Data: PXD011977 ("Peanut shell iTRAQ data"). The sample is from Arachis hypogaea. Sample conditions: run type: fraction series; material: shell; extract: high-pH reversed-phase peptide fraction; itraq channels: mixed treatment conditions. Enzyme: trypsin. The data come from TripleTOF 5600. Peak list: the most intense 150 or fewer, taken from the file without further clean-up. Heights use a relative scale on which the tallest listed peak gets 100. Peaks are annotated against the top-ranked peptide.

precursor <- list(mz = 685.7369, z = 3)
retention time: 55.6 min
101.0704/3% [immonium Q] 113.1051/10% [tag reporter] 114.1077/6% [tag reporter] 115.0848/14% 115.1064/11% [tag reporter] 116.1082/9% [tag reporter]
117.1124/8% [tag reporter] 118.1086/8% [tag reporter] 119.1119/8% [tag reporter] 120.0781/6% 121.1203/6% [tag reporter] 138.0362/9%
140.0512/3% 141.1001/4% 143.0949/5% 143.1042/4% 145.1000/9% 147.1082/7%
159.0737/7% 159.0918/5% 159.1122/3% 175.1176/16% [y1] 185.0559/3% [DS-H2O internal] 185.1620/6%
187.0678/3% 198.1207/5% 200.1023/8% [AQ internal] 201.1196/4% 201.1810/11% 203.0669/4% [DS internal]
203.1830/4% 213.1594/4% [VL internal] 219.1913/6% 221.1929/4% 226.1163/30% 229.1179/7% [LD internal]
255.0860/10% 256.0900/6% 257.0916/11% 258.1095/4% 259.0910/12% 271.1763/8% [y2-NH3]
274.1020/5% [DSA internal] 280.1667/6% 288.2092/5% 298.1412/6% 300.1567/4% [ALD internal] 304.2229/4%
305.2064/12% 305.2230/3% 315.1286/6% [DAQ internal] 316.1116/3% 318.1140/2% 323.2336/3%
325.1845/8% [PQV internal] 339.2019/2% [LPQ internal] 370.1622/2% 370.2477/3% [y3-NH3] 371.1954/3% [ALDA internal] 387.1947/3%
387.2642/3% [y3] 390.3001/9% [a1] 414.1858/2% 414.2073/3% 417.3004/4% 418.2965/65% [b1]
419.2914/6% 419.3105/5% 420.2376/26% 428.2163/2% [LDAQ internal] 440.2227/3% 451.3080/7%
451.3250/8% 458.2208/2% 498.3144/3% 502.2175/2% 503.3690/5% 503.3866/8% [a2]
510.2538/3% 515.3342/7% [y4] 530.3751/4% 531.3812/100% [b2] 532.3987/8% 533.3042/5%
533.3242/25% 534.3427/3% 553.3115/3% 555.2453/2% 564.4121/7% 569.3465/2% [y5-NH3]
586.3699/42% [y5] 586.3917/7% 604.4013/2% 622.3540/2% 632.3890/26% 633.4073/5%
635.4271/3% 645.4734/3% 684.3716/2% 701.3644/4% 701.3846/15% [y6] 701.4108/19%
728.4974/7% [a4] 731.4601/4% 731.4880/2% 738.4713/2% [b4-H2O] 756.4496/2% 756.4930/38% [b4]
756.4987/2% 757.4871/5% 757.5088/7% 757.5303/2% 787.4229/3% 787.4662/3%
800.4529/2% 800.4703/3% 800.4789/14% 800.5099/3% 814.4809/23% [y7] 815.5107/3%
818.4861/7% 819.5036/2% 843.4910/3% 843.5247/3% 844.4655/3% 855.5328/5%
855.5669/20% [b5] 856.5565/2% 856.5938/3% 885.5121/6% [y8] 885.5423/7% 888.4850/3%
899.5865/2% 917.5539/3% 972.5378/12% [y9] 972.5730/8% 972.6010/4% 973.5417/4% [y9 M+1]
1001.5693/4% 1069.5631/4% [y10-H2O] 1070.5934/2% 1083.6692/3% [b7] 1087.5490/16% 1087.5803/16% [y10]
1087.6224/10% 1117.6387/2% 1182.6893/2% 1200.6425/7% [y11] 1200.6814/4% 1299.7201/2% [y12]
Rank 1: [iTRAQ8plex]-LLPQVLDSALDAQVLR (0.99)
Calculated monoisotopic mass: 2054.2042 Da; Error: -7.5 ppm; Bonds covered: 13 of 15